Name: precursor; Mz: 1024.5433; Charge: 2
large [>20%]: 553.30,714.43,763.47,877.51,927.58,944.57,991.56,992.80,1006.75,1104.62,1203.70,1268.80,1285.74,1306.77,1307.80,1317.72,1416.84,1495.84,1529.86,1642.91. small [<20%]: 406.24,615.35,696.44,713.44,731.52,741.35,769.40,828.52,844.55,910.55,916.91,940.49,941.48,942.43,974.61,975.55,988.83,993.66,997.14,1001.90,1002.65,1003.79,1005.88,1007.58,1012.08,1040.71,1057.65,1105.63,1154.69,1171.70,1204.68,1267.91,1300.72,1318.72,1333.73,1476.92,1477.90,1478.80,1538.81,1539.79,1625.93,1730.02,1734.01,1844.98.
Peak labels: 406.24 is y4, 553.30 is y5, 763.47 is y7, 877.51 is y8, 991.56 is y9, 1104.62 is y10, 1203.70 is y11, 1317.72 is y12, 1416.84 is y13, 1529.86 is y14, 1734.01 is y16, 731.52 is b7, 944.57 is b9, 1057.65 is b10, 1171.70 is b11, 1285.74 is b12, 1495.84 is b14, 1642.91 is b15, 1730.02 is b16, 1844.98 is b17, 1300.72 is y12-NH3, 615.35 is b6-NH3, 713.44 is b7-H2O, 714.43 is b7-NH3, 828.52 is b8-NH3, 927.58 is b9-NH3, 1040.71 is b10-NH3, 1154.69 is b11-NH3, 1267.91 is b12-H2O, 1268.80 is b12-NH3, 1478.80 is b14-NH3, 1625.93 is b15-NH3, 1105.63 is y10 isotope, 1204.68 is y11 isotope, 1318.72 is y12 isotope
Rank 1: TNVGFLVNVLNNPIFSN(deam)GK (confident)
Modifications: deamidation on N17
Calculated monoisotopic mass: 2047.0738 Da
Precursor error: -0.9 ppm
Protein: Pyruvate carboxylase (pycA, Q18CA4)
Residues: 428-446
Species: Clostridioides difficile
Neutral mass: 2047.072 Da
Stretches of unproven order: T1-V3, G4-F5, P13-I14, G18-K19

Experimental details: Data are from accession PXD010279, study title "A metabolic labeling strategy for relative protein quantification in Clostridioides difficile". The biological source of the sample is Clostridioides difficile 630. Proteins were subjected to digestion with trypsin. The measurements used LTQ Orbitrap Velos as the mass spectrometer and CID for fragmentation. Fragment tolerance: 0.5 m/z.